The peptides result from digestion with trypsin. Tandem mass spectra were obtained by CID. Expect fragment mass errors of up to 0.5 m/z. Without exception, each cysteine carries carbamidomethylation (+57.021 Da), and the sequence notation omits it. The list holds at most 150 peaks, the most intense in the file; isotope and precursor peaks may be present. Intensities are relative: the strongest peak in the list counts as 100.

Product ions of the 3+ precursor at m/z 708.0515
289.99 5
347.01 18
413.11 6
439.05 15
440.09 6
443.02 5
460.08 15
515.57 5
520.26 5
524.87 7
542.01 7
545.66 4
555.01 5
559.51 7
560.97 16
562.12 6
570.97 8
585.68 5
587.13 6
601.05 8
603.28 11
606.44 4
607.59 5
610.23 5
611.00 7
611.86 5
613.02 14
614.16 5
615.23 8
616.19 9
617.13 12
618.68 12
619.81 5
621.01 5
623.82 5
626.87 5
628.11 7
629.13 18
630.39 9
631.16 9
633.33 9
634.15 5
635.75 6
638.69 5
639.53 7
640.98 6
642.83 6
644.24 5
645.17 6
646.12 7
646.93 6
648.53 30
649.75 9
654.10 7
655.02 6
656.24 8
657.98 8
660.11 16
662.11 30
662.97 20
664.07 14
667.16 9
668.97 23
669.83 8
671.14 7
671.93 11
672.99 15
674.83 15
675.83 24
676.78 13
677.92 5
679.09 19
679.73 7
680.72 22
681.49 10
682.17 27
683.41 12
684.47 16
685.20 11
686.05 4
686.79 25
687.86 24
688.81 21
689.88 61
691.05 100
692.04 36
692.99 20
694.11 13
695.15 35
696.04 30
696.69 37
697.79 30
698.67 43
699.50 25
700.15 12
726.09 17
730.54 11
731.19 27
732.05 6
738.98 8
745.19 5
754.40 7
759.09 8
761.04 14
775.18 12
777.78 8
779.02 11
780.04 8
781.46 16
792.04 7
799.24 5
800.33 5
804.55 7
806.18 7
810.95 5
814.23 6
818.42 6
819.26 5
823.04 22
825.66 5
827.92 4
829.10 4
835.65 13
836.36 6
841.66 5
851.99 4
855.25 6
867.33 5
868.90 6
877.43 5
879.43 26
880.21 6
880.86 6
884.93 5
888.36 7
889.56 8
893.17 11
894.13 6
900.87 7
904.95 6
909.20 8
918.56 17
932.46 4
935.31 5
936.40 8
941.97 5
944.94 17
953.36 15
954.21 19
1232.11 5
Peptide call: ISLVEALTGYTAQITTLDGR (secure)
Calculated monoisotopic mass: 2121.1317 Da; Error: +0.4 ppm; Share of listed intensity explained: 12%; Precursor neutral mass: 2121.133 Da
Fragment ions:
347.01: y(3)
460.08: y(4)
648.53: y(12)^2
698.67: y(13)^2
731.19: b(14)^2
781.46: b(15)^2
689.88: y(13)-H2O^2